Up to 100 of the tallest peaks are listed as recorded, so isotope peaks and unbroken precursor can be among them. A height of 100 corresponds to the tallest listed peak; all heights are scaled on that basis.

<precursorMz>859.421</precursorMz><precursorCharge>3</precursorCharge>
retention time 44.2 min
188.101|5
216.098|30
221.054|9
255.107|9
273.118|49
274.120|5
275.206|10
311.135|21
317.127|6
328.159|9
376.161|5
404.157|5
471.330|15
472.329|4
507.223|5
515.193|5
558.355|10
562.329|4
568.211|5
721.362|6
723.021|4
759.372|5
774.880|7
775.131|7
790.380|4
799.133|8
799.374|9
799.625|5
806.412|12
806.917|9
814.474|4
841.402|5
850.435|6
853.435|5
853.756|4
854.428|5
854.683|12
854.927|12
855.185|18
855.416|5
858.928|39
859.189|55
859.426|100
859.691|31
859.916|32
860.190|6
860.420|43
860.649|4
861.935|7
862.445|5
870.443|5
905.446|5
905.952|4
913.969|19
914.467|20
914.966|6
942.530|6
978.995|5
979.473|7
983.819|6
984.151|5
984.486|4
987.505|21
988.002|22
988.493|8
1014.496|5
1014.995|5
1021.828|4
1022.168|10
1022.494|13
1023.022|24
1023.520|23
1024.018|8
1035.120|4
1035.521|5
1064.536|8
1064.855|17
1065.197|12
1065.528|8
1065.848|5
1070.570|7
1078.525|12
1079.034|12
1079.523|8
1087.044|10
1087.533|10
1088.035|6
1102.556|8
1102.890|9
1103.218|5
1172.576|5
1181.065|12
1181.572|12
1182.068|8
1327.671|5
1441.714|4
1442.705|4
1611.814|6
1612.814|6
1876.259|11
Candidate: TNGMQAFSQGLNEQQQQQSPVKK, probability 99%
Modifications: none
Formula: C107H174N34O38S
Intensity explained: 43%
Bonds covered: 16 of 22
Source protein: Uncharacterized protein C8orf88 (C8orf88, P0DMB2)
Position in protein: 52-74
Organism: Homo sapiens
Measured neutral mass: 2575.241 Da
Annotation: b3 = 273.12; b2 = 216.10; y18²⁺ = 1023.02; y18²⁺ isotope = 1023.52; y17²⁺ isotope = 988.00; y17²⁺ = 987.51; y16²⁺ isotope = 914.47; y16²⁺ = 913.97; y4 = 471.33; y14²⁺ = 806.41; y19-NH3²⁺ = 1078.53; y19-NH3²⁺ isotope = 1079.03; y21²⁺ isotope = 1181.57; y21²⁺ = 1181.07; y5 = 558.36; y2 = 275.21; y19²⁺ = 1087.04; y14²⁺ isotope = 806.92; b3-H2O = 255.11; y18²⁺ 2nd isotope = 1024.02; y21²⁺ 2nd isotope = 1182.07; y15-NH3²⁺ = 861.94; y9 = 1070.57; y16²⁺ 2nd isotope = 914.97; y14 = 1611.81; y8 = 942.53; y12²⁺ = 721.36; y14 isotope = 1612.81; int. GMQ = 317.13; y18-NH3²⁺ = 1014.50; b5-NH3 = 515.19; b3 isotope = 274.12; b4 = 404.16; y18-NH3²⁺ isotope = 1015.00; precursor-H2O³⁺ = 853.44; y11 = 1327.67; y17-NH3²⁺ = 979.00; a2 = 188.10; a4 = 376.16; y15²⁺ = 870.44; y16-NH3²⁺ = 905.45; y21-NH3²⁺ = 1172.58; y4 isotope = 472.33; y12 isotope = 1442.71; y16-NH3²⁺ isotope = 905.95; y12 = 1441.71; precursor-NH3³⁺ = 853.76; y7 = 814.47

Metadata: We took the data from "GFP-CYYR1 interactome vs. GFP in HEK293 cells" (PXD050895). Derived from Homo sapiens. The sample: strain: HEK293; material: cell lysate; extract: GFP-Trap affinity pull-down. Digestion of the proteins employed trypsin. The spectra come from Q Exactive HF-X, and fragmentation was by HCD.